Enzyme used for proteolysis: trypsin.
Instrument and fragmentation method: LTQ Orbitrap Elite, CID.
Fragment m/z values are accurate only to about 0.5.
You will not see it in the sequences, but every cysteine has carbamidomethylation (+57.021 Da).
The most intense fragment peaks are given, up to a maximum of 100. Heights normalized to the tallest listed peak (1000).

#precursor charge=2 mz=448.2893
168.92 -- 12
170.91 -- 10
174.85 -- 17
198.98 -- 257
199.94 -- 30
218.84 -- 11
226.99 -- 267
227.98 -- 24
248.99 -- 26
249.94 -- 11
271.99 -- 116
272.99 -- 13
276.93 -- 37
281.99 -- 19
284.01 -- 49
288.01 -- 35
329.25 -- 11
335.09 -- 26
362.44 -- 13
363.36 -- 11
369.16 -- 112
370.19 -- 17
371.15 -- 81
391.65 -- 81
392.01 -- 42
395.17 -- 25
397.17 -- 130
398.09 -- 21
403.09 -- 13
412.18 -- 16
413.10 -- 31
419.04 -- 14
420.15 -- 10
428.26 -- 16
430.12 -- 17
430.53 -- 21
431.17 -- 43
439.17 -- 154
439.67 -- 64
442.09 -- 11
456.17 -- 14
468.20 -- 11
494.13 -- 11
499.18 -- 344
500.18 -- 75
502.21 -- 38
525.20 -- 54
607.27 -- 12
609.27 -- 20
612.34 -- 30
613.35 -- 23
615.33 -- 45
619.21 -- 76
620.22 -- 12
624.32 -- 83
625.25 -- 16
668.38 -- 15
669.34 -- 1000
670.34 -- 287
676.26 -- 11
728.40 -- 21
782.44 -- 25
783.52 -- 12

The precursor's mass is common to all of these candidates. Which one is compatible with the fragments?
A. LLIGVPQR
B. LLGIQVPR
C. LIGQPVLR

Answer: B
A count of matched b and y ions gives 9 for A, 15 for B and 10 for C.

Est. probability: 99%
Annotated peaks:
m/z 198.98: a2
m/z 226.99: b2
m/z 271.99: y2
m/z 284.01: b3
m/z 335.09: y6^2+
m/z 369.16: a4
m/z 371.15: y3
m/z 391.65: y7^2+
m/z 397.17: b4
m/z 398.09: b4 13C
m/z 439.17: prec-18^2+
m/z 499.18: y4
m/z 500.18: y4 13C
m/z 525.20: b5
m/z 612.34: y5
m/z 624.32: b6
m/z 625.25: b6 13C
m/z 669.34: y6
m/z 670.34: y6 13C
m/z 782.44: y7
m/z 783.52: y7 13C